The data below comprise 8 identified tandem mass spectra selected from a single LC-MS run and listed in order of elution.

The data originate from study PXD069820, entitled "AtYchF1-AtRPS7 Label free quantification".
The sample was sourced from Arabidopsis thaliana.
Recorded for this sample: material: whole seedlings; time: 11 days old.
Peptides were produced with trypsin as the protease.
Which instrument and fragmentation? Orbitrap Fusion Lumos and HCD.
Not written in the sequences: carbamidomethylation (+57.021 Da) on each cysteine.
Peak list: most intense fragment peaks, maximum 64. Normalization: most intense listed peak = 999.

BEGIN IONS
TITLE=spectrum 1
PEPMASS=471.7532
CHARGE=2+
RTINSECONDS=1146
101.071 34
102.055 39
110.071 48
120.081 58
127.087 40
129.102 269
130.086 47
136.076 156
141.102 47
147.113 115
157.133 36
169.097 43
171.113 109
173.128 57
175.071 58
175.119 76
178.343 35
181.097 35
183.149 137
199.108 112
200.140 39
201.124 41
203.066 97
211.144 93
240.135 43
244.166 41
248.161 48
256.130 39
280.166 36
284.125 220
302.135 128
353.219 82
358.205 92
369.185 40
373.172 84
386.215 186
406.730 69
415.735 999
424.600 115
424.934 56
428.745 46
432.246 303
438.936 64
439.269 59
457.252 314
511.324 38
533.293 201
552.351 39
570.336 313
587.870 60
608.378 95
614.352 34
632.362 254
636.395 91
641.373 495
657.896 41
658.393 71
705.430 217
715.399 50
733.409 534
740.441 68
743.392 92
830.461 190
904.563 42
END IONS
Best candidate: DSVALAGGPR 0.99
Monoisotopic mass: 941.4930 Da; Backbone bonds with an ion: 6 of 9
Matched peaks: y1+ (175.119); y4+ (386.215); y5+ (457.252); y6+ (570.336); y7+ (641.373); y8+ (740.441); b2+ (203.066); b3+ (302.135); b4+ (373.172); y4-NH3+ (369.185); b3-H2O+ (284.125); a2+ (175.071)
Probable second peptide in the scan: LPTVTPSTK [z=2] - y1+ (147.113); b2+ (211.144); y2+ (248.161); y4+ (432.246); y5+ (533.293); y6+ (632.362); y7+ (733.409); y8+ (830.461)

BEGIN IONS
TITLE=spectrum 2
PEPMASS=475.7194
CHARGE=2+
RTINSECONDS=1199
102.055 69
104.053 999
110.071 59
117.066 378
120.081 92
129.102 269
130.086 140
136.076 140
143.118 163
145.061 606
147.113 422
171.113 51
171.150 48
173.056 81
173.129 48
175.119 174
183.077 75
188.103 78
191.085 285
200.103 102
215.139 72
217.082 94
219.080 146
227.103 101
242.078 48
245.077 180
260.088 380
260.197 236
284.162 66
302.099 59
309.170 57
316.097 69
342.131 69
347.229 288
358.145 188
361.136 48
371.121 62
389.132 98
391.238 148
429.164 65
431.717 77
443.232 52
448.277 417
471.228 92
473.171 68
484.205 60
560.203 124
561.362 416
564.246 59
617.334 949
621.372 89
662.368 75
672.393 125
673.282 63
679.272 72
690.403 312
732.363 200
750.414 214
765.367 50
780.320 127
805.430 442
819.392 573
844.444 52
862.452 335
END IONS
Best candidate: MSDPEMIK 0.99
Monoisotopic mass: 949.4249 Da; Backbone bonds with an ion: 6 of 7
Matched peaks: y1+ (147.113); y2+ (260.197); y3+ (391.238); y5+ (617.334); y5++ (309.170); y6+ (732.363); y7+ (819.392); b2+ (219.080); b5+ (560.203); y1-H2O+ (129.102); y1-NH3+ (130.086); b3-H2O+ (316.097); a2+ (191.085); internal-DPE (342.131); internal-PEM (358.145); internal-SDPE (429.164); internal-PEMI (471.228); internal-DPEM (473.171); imm(E) (102.055); imm(M) (104.053)
Probable second peptide in the scan: SGDELTSLK [z=2] - b2+ (145.061); b3+ (260.088); y3+ (347.229); b4+ (389.132); y4+ (448.277); y5+ (561.362); y6+ (690.403); y7+ (805.430); y8+ (862.452)

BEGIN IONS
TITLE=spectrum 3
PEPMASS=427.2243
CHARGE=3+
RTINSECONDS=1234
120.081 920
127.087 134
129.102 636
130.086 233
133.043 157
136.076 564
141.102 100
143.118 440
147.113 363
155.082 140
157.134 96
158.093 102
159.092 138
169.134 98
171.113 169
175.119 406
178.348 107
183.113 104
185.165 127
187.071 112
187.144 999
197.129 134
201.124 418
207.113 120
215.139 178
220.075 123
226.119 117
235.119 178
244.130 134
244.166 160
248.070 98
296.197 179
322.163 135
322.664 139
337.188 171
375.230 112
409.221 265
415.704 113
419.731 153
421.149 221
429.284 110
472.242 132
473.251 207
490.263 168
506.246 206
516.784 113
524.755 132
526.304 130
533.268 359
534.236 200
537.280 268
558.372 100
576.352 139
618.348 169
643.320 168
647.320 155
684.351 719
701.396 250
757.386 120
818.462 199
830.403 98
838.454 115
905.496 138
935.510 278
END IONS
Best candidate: TICSSIDKLDK 0.99
Monoisotopic mass: 1278.6490 Da; Backbone bonds with an ion: 6 of 10
Matched peaks: y1+ (147.113); y3+ (375.230); y5+ (618.348); y7+ (818.462); y8+ (905.496); y9++ (533.268); b2+ (215.139); y1-H2O+ (129.102); y1-NH3+ (130.086); y2-H2O+ (244.130); y9-NH3++ (524.755); b2-H2O+ (197.129); a2+ (187.144); internal-DKLD (472.242); imm(C(cam)) (133.043)

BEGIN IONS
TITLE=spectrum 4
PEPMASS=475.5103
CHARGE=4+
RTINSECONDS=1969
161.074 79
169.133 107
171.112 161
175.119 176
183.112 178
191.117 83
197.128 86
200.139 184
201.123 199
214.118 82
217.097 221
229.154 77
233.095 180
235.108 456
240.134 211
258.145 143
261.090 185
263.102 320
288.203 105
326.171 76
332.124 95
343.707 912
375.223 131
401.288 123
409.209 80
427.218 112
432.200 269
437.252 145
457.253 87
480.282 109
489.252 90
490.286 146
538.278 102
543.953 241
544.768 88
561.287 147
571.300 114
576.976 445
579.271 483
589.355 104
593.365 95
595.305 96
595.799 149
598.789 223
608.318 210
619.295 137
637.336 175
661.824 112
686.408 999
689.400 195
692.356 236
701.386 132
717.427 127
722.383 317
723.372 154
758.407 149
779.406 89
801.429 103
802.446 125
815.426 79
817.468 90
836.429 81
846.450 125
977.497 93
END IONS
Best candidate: GLVNNKDLDQLKADVEK 0.90
Monoisotopic mass: 1898.0109 Da; Backbone bonds with an ion: 7 of 16
Matched peaks: y3+ (375.223); y5+ (561.287); y11++ (637.336); y12++ (701.386); y13++ (758.407); y14++ (815.426); y14+++ (543.953); y15+++ (576.976); b2+ (171.112); y2-H2O+ (258.145); y8-NH3++ (457.253); b7-H2O+ (723.372)

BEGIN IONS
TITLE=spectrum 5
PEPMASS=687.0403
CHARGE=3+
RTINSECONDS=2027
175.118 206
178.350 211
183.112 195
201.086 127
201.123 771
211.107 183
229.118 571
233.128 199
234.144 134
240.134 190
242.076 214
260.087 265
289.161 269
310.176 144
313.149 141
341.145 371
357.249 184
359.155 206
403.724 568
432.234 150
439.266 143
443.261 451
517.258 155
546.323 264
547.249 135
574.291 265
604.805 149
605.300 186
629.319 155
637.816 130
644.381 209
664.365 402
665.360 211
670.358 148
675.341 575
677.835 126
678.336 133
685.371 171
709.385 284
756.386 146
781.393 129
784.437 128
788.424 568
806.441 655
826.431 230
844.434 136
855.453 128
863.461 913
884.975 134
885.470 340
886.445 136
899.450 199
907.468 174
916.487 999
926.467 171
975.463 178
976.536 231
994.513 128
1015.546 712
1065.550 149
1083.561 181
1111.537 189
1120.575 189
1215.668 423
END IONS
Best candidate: EVVSTEKAPAALGPYSQAIK 0.90
Monoisotopic mass: 2058.0997 Da; Backbone bonds with an ion: 7 of 19
Matched peaks: y5+ (546.323); y6+ (709.385); y7+ (806.441); y7++ (403.724); y8+ (863.461); y8++ (432.234); y9+ (976.536); y12+ (1215.668); b2+ (229.118); b8+ (844.434); b11+ (1083.561); y7-H2O+ (788.424); b2-H2O+ (211.107); b3-H2O+ (310.176); b8-H2O+ (826.431); b10-H2O+ (994.513); b11-H2O+ (1065.550); a2+ (201.123); internal-APA (240.134); internal-PYSQA (547.249)

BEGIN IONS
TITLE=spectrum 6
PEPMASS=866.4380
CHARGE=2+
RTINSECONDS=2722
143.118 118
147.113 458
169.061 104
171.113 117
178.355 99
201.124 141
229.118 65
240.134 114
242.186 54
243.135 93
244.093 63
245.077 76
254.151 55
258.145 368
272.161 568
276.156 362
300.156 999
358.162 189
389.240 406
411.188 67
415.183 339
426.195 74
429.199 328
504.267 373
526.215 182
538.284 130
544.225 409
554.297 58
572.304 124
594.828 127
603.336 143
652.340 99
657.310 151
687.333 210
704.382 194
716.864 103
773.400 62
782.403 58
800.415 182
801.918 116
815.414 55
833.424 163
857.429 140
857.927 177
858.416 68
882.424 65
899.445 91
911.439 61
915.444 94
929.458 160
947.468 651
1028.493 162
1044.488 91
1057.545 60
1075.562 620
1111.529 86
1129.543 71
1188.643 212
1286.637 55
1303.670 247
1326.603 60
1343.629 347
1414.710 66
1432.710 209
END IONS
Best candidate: [+42.0106]-SGLEDIKNETVDLEK 0.99
Monoisotopic mass: 1730.8574 Da; Backbone bonds with an ion: 14 of 14
Matched peaks: y1+ (147.113); y2+ (276.156); y3+ (389.240); y4+ (504.267); y5+ (603.336); y6+ (704.382); y7+ (833.424); y8+ (947.468); y9+ (1075.562); y9++ (538.284); y10+ (1188.643); y10++ (594.828); y11+ (1303.670); y11++ (652.340); y12+ (1432.710); y12++ (716.864); y13++ (773.400); y14++ (801.918); b3+ (300.156); b4+ (429.199); b5+ (544.225); b6+ (657.310); b8+ (899.445); b9+ (1028.493); b10+ (1129.543); b12+ (1343.629); y2-H2O+ (258.145); y7-H2O+ (815.414); y8-H2O+ (929.458); y9-H2O+ (1057.545); y11-NH3+ (1286.637); y12-H2O+ (1414.710); b2-H2O+ (169.061); b4-H2O+ (411.188); b5-H2O+ (526.215); b8-NH3+ (882.424); b10-H2O+ (1111.529); b12-NH3+ (1326.603); a3+ (272.161); parent-H2O++ (857.429); parent-NH3++ (857.927); internal-GL-CO (143.118); internal-GL (171.113); internal-TV (201.124); internal-DI (229.118); internal-IK (242.186); internal-LE (243.135); internal-NE (244.093); internal-ED (245.077); internal-LED (358.162); internal-GLED (415.183)

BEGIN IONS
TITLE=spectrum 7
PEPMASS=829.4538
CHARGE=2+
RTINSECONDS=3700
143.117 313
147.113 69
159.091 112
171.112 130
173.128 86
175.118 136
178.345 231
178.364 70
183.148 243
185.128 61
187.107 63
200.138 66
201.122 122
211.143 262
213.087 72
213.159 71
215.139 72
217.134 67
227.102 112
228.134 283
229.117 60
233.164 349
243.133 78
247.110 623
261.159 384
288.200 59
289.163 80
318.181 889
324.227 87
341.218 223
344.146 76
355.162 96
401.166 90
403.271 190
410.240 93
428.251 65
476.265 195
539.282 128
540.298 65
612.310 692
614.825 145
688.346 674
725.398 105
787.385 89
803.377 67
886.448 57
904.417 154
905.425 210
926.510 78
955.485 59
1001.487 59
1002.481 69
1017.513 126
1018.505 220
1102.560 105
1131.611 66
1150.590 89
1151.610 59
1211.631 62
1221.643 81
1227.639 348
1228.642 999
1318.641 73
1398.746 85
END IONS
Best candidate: FLGLPLLTDPDMVAR 0.99
Monoisotopic mass: 1656.8909 Da; Backbone bonds with an ion: 9 of 14
Matched peaks: y1+ (175.118); y4+ (476.265); y6+ (688.346); y7+ (803.377); y8+ (904.417); y9+ (1017.513); y11+ (1227.639); b2+ (261.159); b3+ (318.181); a2+ (233.164); internal-LPL (324.227)

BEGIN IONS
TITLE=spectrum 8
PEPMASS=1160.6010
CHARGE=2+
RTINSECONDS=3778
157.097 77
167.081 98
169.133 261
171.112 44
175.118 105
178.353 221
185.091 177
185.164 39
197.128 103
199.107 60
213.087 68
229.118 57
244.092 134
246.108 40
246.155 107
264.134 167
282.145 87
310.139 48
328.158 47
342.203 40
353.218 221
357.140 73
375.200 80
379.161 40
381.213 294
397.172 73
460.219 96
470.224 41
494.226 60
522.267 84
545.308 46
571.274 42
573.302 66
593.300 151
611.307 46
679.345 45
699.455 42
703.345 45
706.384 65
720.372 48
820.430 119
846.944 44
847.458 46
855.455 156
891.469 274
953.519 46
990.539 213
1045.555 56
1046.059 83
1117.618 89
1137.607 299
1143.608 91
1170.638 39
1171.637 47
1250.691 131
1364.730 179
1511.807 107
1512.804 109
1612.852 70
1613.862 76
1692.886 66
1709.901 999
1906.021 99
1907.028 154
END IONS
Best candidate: ETPSPVPTFNLFVANLAFEAR 0.99
Monoisotopic mass: 2319.1899 Da; Backbone bonds with an ion: 17 of 20
Matched peaks: y1+ (175.118); y2+ (246.155); y3+ (375.200); y4+ (522.267); y5+ (593.300); y6+ (706.384); y7+ (820.430); y8+ (891.469); y9+ (990.539); y10+ (1137.607); y11+ (1250.691); y12+ (1364.730); y13+ (1511.807); y14+ (1612.852); y15+ (1709.901); y15++ (855.455); y17+ (1906.021); y17++ (953.519); y19++ (1045.555); b6+ (611.307); y15-NH3+ (1692.886); y15-NH3++ (846.944); b2-H2O+ (213.087); b3-H2O+ (310.139); b4-H2O+ (397.172); b5-H2O+ (494.226); internal-PS-CO (157.097); internal-PS-H2O (167.081); internal-PV-CO (169.133); internal-VA (171.112); internal-PS (185.091); internal-PV (197.128); internal-TP (199.107); internal-PSP-H2O (264.134); internal-PSP (282.145); internal-PSPV (381.213); internal-PTFN (460.219); internal-PTFNL (573.302); internal-PTFNLF (720.372); y19++ 13C (1046.059); y13+ 13C (1512.804); y14+ 13C (1613.862); y17+ 13C (1907.028)